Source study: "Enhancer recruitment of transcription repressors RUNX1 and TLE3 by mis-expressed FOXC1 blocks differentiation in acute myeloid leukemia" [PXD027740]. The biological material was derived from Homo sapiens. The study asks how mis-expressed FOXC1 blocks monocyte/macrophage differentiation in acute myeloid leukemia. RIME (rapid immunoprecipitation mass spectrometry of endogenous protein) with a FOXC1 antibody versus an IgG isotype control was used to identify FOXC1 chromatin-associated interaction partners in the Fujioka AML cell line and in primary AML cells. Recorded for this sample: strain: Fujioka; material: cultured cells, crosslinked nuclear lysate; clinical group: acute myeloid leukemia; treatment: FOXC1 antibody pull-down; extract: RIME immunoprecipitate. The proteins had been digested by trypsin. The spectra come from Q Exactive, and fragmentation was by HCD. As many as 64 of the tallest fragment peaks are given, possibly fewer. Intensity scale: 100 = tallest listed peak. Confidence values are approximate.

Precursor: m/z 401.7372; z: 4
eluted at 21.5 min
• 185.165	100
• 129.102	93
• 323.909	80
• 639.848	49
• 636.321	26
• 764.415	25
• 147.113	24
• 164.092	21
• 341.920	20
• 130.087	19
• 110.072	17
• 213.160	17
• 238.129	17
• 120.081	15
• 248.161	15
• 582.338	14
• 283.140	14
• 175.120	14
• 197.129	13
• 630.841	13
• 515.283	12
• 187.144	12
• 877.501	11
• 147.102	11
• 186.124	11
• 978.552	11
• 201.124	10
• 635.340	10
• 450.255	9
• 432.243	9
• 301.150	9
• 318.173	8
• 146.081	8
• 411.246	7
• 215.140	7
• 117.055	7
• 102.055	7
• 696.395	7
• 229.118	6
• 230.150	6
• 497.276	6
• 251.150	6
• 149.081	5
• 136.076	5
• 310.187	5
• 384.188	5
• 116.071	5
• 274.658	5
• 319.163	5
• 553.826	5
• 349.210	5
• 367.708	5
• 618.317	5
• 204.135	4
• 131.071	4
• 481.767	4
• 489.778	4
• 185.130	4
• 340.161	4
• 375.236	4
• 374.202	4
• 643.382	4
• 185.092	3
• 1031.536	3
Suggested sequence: LVIN[+0.9840]GKTLKGETTTK, secure, 99%
Monoisotopic mass: 1602.9192 Da; Mass error: +0.3 ppm; Bond coverage: 12 of 14; Protein's organism: Streptococcus sp.; Measured neutral mass: 1602.920 Da; Stretches of unproven order: L1-V2, G10-E11
Assigned peaks:
• 185.165	100 <a2>
• 129.102	93 <y1-H2O>
• 323.909	80 <n/a>
• 639.848	49 <y12²⁺>
• 636.321	26 <y6>
• 764.415	25 <y7>
• 147.113	24 <y1>
• 164.092	21 <n/a>
• 341.920	20 <n/a>
• 130.087	19 <y1-NH3>
• 110.072	17 <n/a>
• 213.160	17 <b2>
• 238.129	17 <n/a>
• 120.081	15 <n/a>
• 248.161	15 <y2>
• 582.338	14 <y11²⁺>
• 283.140	14 <n/a>
• 175.120	14 <n/a>
• 197.129	13 <internal TL-H2O>
• 630.841	13 <y12-H2O²⁺>
• 515.283	12 <n/a>
• 187.144	12 <internal TL-CO>
• 877.501	11 <y8>
• 147.102	11 <n/a>
• 186.124	11 <internal GK>
• 978.552	11 <y9>
• 201.124	10 <internal IN[+0.9840]-CO>
• 635.340	10 <n/a>
• 450.255	9 <y4>
• 432.243	9 <y4-H2O>
• 301.150	9 <internal N[+0.9840]GK>
• 318.173	8 <n/a>
• 146.081	8 <n/a>
• 411.246	7 <n/a>
• 215.140	7 <internal TL>
• 117.055	7 <n/a>
• 102.055	7 <Imm-E>
• 696.395	7 <y13²⁺>
• 229.118	6 <internal IN[+0.9840]>
• 230.150	6 <y2-H2O>
• 497.276	6 <n/a>
• 251.150	6 <n/a>
• 149.081	5 <n/a>
• 136.076	5 <n/a>
• 310.187	5 <n/a>
• 384.188	5 <n/a>
• 116.071	5 <y2-NH3²⁺>
• 274.658	5 <n/a>
• 319.163	5 <n/a>
• 553.826	5 <y10²⁺>
• 349.210	5 <y3>
• 367.708	5 <n/a>
• 618.317	5 <y6-H2O>
• 204.135	4 <n/a>
• 131.071	4 <n/a>
• 481.767	4 <n/a>
• 489.778	4 <y9²⁺>
• 185.130	4 <n/a>
• 340.161	4 <n/a>
• 375.236	4 <n/a>
• 374.202	4 <y7-NH3²⁺>
• 643.382	4 <n/a>
• 185.092	3 <n/a>
• 1031.536	3 <n/a>